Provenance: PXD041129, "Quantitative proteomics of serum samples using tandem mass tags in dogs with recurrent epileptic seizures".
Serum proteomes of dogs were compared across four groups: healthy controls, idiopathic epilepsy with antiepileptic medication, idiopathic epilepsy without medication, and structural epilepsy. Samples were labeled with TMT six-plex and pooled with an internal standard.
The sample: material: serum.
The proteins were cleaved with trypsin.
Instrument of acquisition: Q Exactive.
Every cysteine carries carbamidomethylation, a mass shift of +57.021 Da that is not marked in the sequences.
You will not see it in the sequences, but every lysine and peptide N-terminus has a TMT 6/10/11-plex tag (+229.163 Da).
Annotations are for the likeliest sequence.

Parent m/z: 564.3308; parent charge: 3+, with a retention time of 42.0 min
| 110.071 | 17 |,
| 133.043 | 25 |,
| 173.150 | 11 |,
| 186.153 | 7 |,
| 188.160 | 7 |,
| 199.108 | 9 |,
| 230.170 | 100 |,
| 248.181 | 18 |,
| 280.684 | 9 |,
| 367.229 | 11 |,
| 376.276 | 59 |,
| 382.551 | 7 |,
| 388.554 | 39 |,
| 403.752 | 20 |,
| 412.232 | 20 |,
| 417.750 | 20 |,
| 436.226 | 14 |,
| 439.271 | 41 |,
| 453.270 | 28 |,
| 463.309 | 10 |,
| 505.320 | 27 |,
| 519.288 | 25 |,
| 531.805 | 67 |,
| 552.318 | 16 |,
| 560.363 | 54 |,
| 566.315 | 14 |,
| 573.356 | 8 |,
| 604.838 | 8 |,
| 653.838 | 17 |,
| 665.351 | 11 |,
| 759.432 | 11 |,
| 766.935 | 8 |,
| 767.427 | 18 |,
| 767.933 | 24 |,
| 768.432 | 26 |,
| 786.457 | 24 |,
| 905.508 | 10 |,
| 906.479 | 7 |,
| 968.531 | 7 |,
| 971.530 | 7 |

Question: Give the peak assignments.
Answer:
230.170	whole tag
376.276	y1
560.363	y3
453.270	b4++
133.043	immonium C(cam)
786.457	y5
417.750	b3++
566.315	b6++
463.309	y2
280.684	y3++

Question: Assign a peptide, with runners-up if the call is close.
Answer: KCSAPEPSK
Conf.: 0.99
Alternative assignments: none

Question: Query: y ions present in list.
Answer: y1, y2, y3 and y5.

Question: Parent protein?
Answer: Complement factor properdin (A0A8C0T237), residues 248 to 256; number of other genes with the same peptide: 1.

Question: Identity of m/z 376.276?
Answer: The peak at m/z 376.276 is y1: the last residue (K), charge 1+.